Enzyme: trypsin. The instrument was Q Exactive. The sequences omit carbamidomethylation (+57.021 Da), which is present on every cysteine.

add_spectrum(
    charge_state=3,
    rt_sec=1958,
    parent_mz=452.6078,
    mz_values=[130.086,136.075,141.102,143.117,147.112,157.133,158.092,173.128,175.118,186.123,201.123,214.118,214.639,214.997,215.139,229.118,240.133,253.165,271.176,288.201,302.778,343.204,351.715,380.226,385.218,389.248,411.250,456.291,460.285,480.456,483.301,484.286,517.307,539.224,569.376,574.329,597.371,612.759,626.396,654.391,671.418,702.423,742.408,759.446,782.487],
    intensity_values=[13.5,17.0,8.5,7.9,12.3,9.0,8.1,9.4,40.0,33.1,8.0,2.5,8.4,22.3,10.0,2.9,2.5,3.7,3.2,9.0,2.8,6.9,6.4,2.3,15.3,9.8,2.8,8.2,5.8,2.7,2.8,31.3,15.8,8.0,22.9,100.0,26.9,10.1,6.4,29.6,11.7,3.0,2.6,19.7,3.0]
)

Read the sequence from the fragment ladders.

Charge 3+ and m/z 452.6078 put the neutral mass of the precursor at 1354.802 Da.

y ions read from the C-terminal end; the starting point is water plus a proton (19.018):
y1 175.118: +156.100 = R
y2 288.201: +113.083 = L/I
y3 389.248: +101.047 = T
y4 460.285: +71.037 = A
y5 517.307: +57.022 = G
y6 574.329: +57.022 = G
y7 702.423: +128.094 = K
y8 759.446: +57.023 = G
MH+ minus the last y ion: 596.36 = unidentified residues

From a start of one proton (1.007), the b ions read from the N-terminal end:
b ion 385.218: +384.211 = unidentified residues
b ion 484.286: +99.068 = V
b ion 597.371: +113.085 = L/I
b ion 654.391: +57.020 = G
b ion 782.487: +128.096 = K

Result: [gap 384.211]VLGKGGATLR, incomplete where a mass is shown. Any L could be I.

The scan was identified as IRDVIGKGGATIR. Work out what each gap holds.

384.211 Da is IRD, whose residues add up to 384.212.
The whole peptide comes to 1354.804 Da, against 1354.802 measured.

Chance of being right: 99%
Ions assigned:
- 175.118: y1
- 288.201: y2
- 389.248: y3
- 460.285: y4
- 517.307: y5
- 574.329: y6
- 702.423: y7
- 351.715: y7(2+)
- 759.446: y8
- 380.226: y8(2+)
- 385.218: b3
- 484.286: b4
- 597.371: b5
- 654.391: b6
- 782.487: b7
- 158.092: y1-NH3
- 271.176: y2-NH3
- 186.123: y3-H2O(2+)
- 343.204: y7-NH3(2+)
- 253.165: b2-NH3
- 411.250: b8-H2O(2+)
- 456.291: a4
- 569.376: a5
- 626.396: a6
- 215.139: TI internal